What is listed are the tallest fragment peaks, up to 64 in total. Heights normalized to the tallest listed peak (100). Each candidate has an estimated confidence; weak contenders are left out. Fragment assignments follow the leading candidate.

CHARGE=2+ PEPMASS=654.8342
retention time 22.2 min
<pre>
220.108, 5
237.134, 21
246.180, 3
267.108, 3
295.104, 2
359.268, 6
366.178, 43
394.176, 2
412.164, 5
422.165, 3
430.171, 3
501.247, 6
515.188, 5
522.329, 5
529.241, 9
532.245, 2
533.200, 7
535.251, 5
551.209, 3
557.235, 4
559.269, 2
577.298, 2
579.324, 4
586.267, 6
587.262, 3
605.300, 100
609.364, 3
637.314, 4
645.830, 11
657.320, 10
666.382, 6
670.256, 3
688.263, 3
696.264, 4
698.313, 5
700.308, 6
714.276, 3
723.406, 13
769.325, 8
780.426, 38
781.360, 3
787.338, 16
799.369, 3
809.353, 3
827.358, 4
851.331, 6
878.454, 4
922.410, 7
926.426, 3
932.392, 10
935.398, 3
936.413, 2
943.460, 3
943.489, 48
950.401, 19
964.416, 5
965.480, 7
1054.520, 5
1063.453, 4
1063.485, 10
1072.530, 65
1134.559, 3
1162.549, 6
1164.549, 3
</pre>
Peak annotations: y2 at 246.180, y3 at 359.268, y4 at 522.329, y5 at 609.364, y6 at 666.382, y7 at 723.406, y8 at 780.426, y9 at 943.489, y10 at 1072.530, y11++ at 605.300, b2 at 237.134, b3 at 366.178, b4 at 529.241, b5 at 586.267, b7 at 700.308, b8 at 787.338, b8++ at 394.176, b9 at 950.401, b10 at 1063.485, b10++ at 532.245, b11 at 1162.549, y10-H2O at 1054.520, b8-H2O at 769.325, b9-H2O at 932.392, a4 at 501.247, a9 at 922.410, a11 at 1134.559, precursor-H2O++ at 645.830, HE internal at 267.108, HEY-H2O internal at 412.164, HEY internal at 430.171
Interpretation: VHEYGGGSYIVK (favoured, 65%); VHEYGGGSYLVK (outside chance, 35%)
Measured neutral mass: 1307.654 Da

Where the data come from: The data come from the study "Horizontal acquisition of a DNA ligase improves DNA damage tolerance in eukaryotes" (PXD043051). Sample: Adineta vaga. The sample: material: whole animal soluble protein extract. Proteolysis was carried out with trypsin. Acquisition was done on timsTOF Pro.